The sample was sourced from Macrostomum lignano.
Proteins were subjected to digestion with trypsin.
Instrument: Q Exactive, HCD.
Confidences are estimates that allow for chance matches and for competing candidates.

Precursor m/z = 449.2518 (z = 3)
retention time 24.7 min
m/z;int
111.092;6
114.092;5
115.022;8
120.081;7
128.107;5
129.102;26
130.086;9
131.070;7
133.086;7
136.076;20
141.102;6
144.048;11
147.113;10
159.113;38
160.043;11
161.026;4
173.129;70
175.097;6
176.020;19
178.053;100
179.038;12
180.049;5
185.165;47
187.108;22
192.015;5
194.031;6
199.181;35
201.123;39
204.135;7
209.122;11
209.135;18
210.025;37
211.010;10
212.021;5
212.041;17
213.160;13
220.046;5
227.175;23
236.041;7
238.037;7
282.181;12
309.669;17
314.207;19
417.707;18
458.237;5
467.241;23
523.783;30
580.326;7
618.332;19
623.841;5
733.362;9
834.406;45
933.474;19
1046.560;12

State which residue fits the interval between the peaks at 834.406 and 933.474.
That is a gap of 99.068, so it matches valine (V) (residue mass 99.068).

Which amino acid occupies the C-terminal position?
Residue: lysine (K).

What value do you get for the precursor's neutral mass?
1344.734 Da, from (m/z − 1.00728) × 3.

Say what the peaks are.
ion	m/z
y1-H2O	129.10
y1-NH3	130.09
y1	147.11
a2	159.11
b2	187.11
y2	204.14
b3-H2O	282.18
y6 2+	309.67
internal SIL	314.21
y8 2+	417.71
y9-H2O 2+	458.24
y9 2+	467.24
y10 2+	523.78
y11 2+	580.33
y6	618.33
y12 2+	623.84
y7	733.36
y8	834.41
y9	933.47
y10	1046.56

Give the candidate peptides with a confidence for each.
#1 VSILVTDGRNSGK	confident, 99%

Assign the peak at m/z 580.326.
The peak at m/z 580.326 is y11 2+: the last 11 residues (ILVTDGRNSGK), charge 2+.

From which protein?
VWFA domain-containing protein (A0A1I8G8D6), residues 3562 to 3574; it is shared, with other genes numbering 3.

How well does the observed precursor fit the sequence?
The expected m/z is 449.2527, making the error -1.9 ppm.

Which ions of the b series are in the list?
b2.